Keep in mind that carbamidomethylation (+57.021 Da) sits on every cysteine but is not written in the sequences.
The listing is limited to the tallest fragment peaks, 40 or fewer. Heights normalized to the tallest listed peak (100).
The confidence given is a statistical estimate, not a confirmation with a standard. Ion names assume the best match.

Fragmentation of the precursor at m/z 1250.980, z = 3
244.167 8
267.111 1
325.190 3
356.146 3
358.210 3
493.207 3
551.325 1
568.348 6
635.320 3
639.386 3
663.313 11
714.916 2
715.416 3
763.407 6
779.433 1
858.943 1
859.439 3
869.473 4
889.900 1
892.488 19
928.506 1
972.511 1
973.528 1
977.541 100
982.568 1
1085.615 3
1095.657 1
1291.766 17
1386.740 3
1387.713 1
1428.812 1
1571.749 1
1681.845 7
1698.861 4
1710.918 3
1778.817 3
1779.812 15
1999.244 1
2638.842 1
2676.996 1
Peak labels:
mz,ion
244.167,y2
267.111,internal EH
325.190,internal PLN
356.146,internal PEE
358.210,y3
493.207,internal PEEH
551.325,y5-NH3
568.348,y5
639.386,y6
714.916,y13^2+
779.433,y14^2+
869.473,y8
892.488,y16^2+
977.541,y18^2+
982.568,y9
1095.657,y10
1291.766,y12
1428.812,y13
Matches: {"[+43.0058]-EKIWHHTFYNELRVAPEEHPVLLTEAPLNPK": "90%"}
Modified residues: carbamylation on the N-terminus | Share of listed intensity explained: 70% | Backbone bonds with an ion: 12 of 30 | Precursor neutral mass: 3749.918 Da | Stretches of unproven order: E1-R13, V14-A15, P16-E17, P20-V21, T24-E25, P27-L28, P30-K31

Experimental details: Sample origin: Homo sapiens. The data were collected using HCD fragmentation.